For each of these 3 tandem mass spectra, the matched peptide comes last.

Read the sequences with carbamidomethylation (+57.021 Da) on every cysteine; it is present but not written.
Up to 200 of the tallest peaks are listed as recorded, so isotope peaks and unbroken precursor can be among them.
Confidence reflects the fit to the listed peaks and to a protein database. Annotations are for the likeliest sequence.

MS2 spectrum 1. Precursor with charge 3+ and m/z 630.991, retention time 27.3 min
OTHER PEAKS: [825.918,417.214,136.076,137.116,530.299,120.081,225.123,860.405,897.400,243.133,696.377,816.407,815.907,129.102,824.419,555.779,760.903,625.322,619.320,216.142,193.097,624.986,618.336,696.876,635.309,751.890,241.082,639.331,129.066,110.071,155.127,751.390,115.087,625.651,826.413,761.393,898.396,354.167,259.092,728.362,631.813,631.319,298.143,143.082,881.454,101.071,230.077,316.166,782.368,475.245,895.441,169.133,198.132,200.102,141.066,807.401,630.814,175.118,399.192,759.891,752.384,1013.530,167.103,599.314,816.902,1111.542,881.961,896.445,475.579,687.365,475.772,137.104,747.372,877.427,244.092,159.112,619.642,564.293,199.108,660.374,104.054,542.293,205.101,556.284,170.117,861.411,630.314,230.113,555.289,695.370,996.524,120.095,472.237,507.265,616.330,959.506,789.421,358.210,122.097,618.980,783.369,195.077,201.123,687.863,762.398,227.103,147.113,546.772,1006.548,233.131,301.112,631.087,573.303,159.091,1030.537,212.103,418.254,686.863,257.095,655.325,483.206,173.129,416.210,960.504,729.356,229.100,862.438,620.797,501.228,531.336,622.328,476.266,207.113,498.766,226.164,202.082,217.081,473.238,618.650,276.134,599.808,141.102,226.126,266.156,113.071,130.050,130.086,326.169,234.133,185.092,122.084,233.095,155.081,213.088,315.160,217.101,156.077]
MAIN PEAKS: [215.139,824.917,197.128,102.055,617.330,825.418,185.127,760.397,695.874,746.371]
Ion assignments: 215.139 (a2), 824.917 (y13++), 102.055 (a1), 617.330 (y5), 825.418 (y13++ M+1), 185.127 (y1), 760.397 (y12++), 695.874 (y11++), 746.371 (y6), 825.918 (y13++ M+2), 417.214 (y3), 530.299 (y4), 225.123 (b2-H2O), 243.133 (b2), 696.377 (y11++ M+1), 816.407 (y13-H2O++ M+1), 815.907 (y13-H2O++), 760.903 (y12++ M+1), 625.322 (prec-H2O+++ M+1), 216.142 (a2 M+1), 624.986 (prec-H2O+++), 618.336 (y5 M+1), 696.876 (y11++ M+2), 751.890 (y12-NH3++), 241.082 (internal EE-H2O), 639.331 (y10++), 751.390 (y12-H2O++), 625.651 (prec-H2O+++ M+2), 826.413 (y13++ M+3), 354.167 (b3-H2O), 259.092 (internal EE), 728.362 (y6-H2O), 881.454 (y14++), 316.166 (y2), 895.441 (b7), 200.102 (y3-H2O++), 1013.530 (b8-H2O), 599.314 (y5-H2O), 816.902 (y13-H2O++ M+2), 1111.542 (y9), 881.961 (y14++ M+1), 896.445 (b7 M+1), 687.365 (y11-NH3++), 747.372 (y6 M+1), 877.427 (b7-H2O), 244.092 (internal NE), 564.293 (b9-H2O++), 104.054 (Imm-M), 205.101 (internal TM-CO), 996.524 (y8), 507.265 (y12+++), 201.123 (internal SL), 687.863 (y11-NH3++ M+1), 573.303 (b9++), 418.254 (internal R(+10)DK(+8)), 686.863 (y11-H2O++), 483.206 (b4-H2O), 173.129 (internal SL-CO), 531.336 (internal LR(+10)DK(+8)), 498.766 (y8++), 217.081 (internal ES), 226.126 (b2-H2O M+1), 233.095 (internal TM)
Top candidate: ELEELR(+10)DK(+8)NESLTMR(+10)
Estimated probability: 99%
Intensity explained: 59%; Bond coverage: 13 of 14; Organism: Homo sapiens; Residues whose order the peaks leave open: K8-N9

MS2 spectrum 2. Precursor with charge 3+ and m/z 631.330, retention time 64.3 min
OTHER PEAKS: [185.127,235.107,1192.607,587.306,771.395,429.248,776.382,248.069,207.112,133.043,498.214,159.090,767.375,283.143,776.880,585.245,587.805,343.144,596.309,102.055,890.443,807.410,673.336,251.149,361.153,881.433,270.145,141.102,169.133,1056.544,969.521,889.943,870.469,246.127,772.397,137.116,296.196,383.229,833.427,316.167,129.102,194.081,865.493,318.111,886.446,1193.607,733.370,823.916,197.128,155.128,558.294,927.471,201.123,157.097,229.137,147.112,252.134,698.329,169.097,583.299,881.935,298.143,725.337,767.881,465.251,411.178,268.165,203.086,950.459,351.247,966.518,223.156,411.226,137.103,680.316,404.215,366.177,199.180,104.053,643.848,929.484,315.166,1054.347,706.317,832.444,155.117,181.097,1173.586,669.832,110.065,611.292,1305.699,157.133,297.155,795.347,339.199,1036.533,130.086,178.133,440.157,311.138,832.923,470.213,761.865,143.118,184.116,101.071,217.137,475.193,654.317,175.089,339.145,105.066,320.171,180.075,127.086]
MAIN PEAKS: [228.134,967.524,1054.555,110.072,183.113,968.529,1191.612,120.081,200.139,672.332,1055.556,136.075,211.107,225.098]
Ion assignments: 228.134 (b2), 967.524 (y8), 1054.555 (y9), 110.072 (Imm-H), 183.113 (internal LS-H2O), 968.529 (y8 M+1), 1191.612 (y10), 200.139 (a2), 672.332 (y5), 1055.556 (y9 M+1), 211.107 (b2-NH3), 225.098 (internal HS), 185.127 (y1), 1192.607 (y10 M+1), 587.306 (y10-H2O++), 771.395 (y6), 429.248 (y3), 776.382 (y13++), 248.069 (internal SC), 133.043 (Imm-C(cam)), 498.214 (internal SCIH), 767.375 (y13-H2O++), 776.880 (y13++ M+1), 587.805 (y10-H2O++ M+1), 343.144 (internal LSC-H2O), 596.309 (y10++), 102.055 (Imm-E), 890.443 (y15++ M+1), 673.336 (y5 M+1), 251.149 (internal IH), 361.153 (internal LSC), 881.433 (y15-NH3++), 169.133 (internal PV-CO), 889.943 (y15++), 870.469 (y7), 772.397 (y6 M+1), 296.196 (internal PVV), 383.229 (internal SPVV), 316.167 (y2), 1193.607 (y10 M+2), 823.916 (y14-H2O++), 197.128 (internal PV), 558.294 (y4), 201.123 (internal LS), 229.137 (b2 M+1), 881.935 (y15-NH3++ M+1), 767.881 (y13-H2O++ M+1), 411.178 (internal CIH), 223.156 (internal IH-CO), 411.226 (b4-NH3), 104.053 (Imm-M), 643.848 (y11-H2O++), 315.166 (internal NLS), 297.155 (internal NLS-H2O), 1036.533 (y9-H2O), 832.923 (y14++), 184.116 (internal LS-H2O M+1), 475.193 (internal NLSC), 654.317 (y5-H2O)
Top candidate: LNLSCIHSPVVNELMR(+10)
Estimated probability: 99%
Intensity explained: 70%; Bond coverage: 13 of 15; Organism: Homo sapiens; Residues whose order the peaks leave open: S4-I6

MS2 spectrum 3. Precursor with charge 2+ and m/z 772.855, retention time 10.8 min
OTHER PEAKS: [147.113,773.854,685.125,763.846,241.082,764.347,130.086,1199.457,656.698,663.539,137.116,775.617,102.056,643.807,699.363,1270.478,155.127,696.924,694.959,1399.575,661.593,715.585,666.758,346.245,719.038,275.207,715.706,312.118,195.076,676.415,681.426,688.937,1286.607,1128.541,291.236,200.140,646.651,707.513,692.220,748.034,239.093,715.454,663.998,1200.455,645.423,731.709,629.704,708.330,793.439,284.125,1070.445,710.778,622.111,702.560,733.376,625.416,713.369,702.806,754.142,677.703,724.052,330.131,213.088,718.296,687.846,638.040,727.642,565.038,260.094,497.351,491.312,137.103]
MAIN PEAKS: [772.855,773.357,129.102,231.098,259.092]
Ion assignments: 772.855 (prec++), 773.357 (prec++ M+1), 129.102 (y1-H2O), 231.098 (a2), 259.092 (b2), 147.113 (y1), 773.854 (prec++ M+2), 763.846 (prec-H2O++), 241.082 (b2-H2O), 764.347 (prec-H2O++ M+1), 130.086 (y1-NH3), 1199.457 (b12), 102.056 (a1), 643.807 (y13++), 1270.478 (b13), 346.245 (y3), 275.207 (y2), 312.118 (b3-H2O), 1286.607 (y13), 1128.541 (y11), 1200.455 (b12 M+1), 708.330 (y14++), 1070.445 (b11), 330.131 (b3), 260.094 (b2 M+1)
Top candidate: EEASGSSVTAEEAKK, carrying a sodium ion in place of a proton (+21.982 Da) at an undetermined site
Estimated probability: 90%
Organism: Homo sapiens

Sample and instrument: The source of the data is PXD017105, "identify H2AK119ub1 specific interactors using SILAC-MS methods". Species sampled: Homo sapiens. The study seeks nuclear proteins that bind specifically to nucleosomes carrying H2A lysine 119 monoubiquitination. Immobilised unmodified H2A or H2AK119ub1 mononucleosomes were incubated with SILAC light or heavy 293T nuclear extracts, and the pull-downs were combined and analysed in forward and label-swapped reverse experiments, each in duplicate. Conditions of this sample: strain: HEK293T; material: nuclear extract pull-down; extract: mononucleosome pull-down, in-gel digest; bait: H2AK119ub1 mononucleosome and unmodified H2A mononucleosome mixed. Cleaved with trypsin. How were the spectra acquired? On Q Exactive, using HCD.